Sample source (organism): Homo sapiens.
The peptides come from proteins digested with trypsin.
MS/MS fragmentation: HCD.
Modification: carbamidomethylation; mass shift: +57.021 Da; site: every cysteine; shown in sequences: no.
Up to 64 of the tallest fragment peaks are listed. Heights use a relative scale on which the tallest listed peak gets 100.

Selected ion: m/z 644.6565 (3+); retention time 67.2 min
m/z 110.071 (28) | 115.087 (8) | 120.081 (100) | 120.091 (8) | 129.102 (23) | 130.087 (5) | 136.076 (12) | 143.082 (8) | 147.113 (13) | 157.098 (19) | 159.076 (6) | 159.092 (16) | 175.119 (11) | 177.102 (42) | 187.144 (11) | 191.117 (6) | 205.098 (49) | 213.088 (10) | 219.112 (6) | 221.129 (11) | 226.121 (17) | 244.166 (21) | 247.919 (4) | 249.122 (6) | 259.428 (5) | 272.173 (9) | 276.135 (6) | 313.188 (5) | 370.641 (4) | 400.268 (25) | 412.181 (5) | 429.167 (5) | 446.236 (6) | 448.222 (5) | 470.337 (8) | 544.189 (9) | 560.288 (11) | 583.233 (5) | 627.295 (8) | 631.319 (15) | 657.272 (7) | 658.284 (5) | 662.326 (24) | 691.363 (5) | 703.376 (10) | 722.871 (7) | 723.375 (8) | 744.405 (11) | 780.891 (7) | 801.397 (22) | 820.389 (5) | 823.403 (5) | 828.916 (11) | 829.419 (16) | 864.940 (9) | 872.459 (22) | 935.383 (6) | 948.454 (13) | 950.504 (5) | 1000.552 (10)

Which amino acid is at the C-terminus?
R, arginine.

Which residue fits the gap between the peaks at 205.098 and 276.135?
They sit 71.037 apart, and that matches alanine (A) (residue mass 71.037).

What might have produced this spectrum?
  GFAPDTDDLKQLANGVDR (almost certain)

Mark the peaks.
120.081 [F immonium]; 175.119 [y1+]; 177.102 [a2+]; 205.098 [b2+]; 276.135 [b3+]; 313.188 [int. QLA]; 446.236 [y4+]; 544.189 [int. PDTDD]; 631.319 [y6+]; 657.272 [int. PDTDDL]; 722.871 [y13++]; 723.375 [y13++ isotope]; 744.405 [y7+]; 828.916 [y15++]; 829.419 [y15++ isotope]; 872.459 [y8+]; 1000.552 [y9+]

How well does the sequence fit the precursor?
The theoretical value, m/z 644.6534, yields a relative error of +4.8 ppm.

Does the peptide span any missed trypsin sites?
1, C-terminal to K10.